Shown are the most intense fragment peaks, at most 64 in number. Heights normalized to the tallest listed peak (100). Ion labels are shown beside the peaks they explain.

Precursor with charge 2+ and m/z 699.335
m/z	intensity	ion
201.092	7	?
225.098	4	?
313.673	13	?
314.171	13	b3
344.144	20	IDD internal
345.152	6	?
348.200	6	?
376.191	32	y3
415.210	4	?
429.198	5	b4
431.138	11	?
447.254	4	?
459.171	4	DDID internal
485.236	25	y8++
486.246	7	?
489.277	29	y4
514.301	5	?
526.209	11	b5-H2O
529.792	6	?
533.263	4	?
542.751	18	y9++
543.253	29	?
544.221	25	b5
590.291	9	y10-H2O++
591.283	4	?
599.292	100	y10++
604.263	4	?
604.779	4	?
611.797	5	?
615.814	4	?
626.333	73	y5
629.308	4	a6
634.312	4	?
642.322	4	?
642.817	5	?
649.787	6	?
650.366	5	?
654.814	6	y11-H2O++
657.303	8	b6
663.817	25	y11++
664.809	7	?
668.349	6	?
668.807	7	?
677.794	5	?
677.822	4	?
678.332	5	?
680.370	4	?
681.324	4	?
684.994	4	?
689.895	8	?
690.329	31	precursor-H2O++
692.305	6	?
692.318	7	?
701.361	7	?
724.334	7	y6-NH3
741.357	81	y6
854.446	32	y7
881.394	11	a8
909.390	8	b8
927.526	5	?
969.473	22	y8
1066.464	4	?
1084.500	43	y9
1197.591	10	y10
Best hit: AEIDDIDHLSNR
Chance of being right: 0.99
Formula: C57H92N18O23
Explained intensity: 73%
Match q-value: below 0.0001
Neutral mass: 1396.655 Da

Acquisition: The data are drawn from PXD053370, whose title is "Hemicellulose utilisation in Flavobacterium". In terms of species, the sample is from Flavobacterium sp. F52. The sample: strain: DSM2064 (UW101); material: whole cells; medium: minimal A medium with xyloglucan. Protease for the digest: trypsin. What were the spectra measured on? Orbitrap Fusion.